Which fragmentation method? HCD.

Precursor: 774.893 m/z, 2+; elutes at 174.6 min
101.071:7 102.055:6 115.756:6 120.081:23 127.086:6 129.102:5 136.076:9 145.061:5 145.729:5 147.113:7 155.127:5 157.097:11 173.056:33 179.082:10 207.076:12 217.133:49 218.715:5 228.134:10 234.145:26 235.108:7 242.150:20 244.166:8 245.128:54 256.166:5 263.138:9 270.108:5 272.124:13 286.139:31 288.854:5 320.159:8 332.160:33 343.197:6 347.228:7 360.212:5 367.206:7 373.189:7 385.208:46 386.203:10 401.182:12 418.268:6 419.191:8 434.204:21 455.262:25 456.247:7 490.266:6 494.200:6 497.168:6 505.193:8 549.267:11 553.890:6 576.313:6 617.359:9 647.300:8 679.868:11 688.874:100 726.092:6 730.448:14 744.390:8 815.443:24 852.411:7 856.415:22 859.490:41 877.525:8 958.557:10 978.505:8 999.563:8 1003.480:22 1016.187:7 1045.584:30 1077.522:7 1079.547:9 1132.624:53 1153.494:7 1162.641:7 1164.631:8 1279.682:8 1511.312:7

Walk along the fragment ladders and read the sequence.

The precursor ion (m/z 774.893, charge 2+) has a neutral mass of 1547.771 Da.

For the y series, read from the C-terminus and start from water plus a proton (19.018):
y1 147.113: +128.095 = K
y2 234.145: +87.032 = S
y3 347.228: +113.083 = L/I
y4 418.268: +71.040 = A
y6 617.359: +199.091 = a mass that would fit A + Q
y7 730.448: +113.089 = L/I
y8 859.490: +129.042 = E
y9 958.557: +99.067 = V
y10 1045.584: +87.027 = S
y11 1132.624: +87.040 = S
y12 1279.682: +147.058 = F
The last y ion falls 269.10 short of MH+, which corresponds to an open gap

b ions: N-terminus first, starting mass one proton (1.007):
b 173.056: +172.049 = a mass that would fit D + G
b 270.108: +97.052 = P

From these steps alone: <172.049>PFSSVEL<199.091>ALSK. Any L could be I.

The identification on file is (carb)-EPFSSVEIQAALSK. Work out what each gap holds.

172.049 Da is (carb)-E, whose residues add up to 172.048.
199.091 Da is QA, whose residues add up to 199.096.
Calculated mass 1547.783 Da; observed 1547.771 Da.

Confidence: good, 90%
Annotation: 101.07 imm. Q; 102.06 imm. E; 120.08 imm. F; 129.10 y1-18; 145.06 a1; 147.11 y1; 173.06 b1; 234.15 y2; 256.17 int AAL; 270.11 b2; 332.16 int PFS; 343.20 int AALS; 347.23 y3; 418.27 y4; 419.19 int PFSS; 617.36 y6; 647.30 int PFSSVE; 679.87 y13-18^2+; 688.87 y13^2+; 730.45 y7; 859.49 y8; 958.56 y9; 1045.58 y10; 1132.62 y11; 1279.68 y12